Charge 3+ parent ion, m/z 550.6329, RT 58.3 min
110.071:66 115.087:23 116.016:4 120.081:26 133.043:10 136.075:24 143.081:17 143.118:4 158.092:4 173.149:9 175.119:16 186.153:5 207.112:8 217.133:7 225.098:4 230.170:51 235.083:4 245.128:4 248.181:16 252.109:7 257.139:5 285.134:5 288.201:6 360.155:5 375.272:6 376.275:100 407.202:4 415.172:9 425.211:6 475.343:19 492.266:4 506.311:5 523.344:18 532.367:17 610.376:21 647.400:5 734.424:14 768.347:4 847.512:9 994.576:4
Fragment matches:
y1: 376.275
y2: 475.343
y3: 532.367
y5: 734.424
y6: 847.512
y7: 994.576
b2: 143.081
a2: 115.087
NH internal: 252.109
HF-CO internal: 257.139
HF internal: 285.134
YNH internal: 415.172
immonium H: 110.071
immonium F: 120.081
immonium Y: 136.075
tag ion: 230.170
Match: AAVYNHFISDGVK(+229.16), 99%
Modified residues: a TMT 6/10/11-plex tag on K13 | Theoretical neutral mass: 1648.8776 Da | Intensity explained: 69% | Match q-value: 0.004 | Organism: Bos taurus | Order not shown by the fragments: V3-H6, S9-D10

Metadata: The sample under study is from Bos taurus. The sample: strain: Holstein; material: blood plasma. Enzyme: trypsin. Data were collected on Q Exactive Plus.